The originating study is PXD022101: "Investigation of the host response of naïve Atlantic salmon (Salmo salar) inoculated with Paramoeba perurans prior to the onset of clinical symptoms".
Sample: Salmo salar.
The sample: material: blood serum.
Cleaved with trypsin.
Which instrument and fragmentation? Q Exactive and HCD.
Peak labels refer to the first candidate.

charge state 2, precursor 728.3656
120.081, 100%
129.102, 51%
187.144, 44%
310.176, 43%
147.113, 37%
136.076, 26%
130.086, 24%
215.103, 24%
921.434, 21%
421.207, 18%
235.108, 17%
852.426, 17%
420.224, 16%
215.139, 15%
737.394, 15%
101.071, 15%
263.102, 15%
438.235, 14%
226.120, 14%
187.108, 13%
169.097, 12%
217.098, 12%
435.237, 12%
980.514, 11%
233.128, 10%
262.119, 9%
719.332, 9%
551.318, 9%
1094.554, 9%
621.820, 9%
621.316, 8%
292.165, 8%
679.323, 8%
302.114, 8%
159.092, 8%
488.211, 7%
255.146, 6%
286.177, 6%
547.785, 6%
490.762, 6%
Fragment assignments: 147.113 y1, 310.176 y2, 438.235 y3, 551.318 y4, 737.394 y5, 852.426 y6, 980.514 y7, 490.762 y7^2, 1094.554 y8, 547.785 y8^2, 621.316 y9^2, 215.103 b2, 719.332 b6, 129.102 y1-18, 130.086 y1-17, 292.165 y2-18, 420.224 y3-18, 421.207 y3-17, 187.108 a2, 235.108 int DF-28, 262.119 int FN, 263.102 int DF, 302.114 int DW, 101.071 imm Q, 120.081 imm F, 136.076 imm Y, 159.092 imm W, 621.820 y9^2 iso1
Candidate peptides:
#1 VDFNKDWIQYK, probability 0.99
Modifications: none; Molecular formula: C69H98N16O19; Matched intensity: 76%; Bonds covered: 9 of 10; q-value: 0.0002; Observed mass: 1454.717 Da; Residues whose order the peaks leave open: V1-D2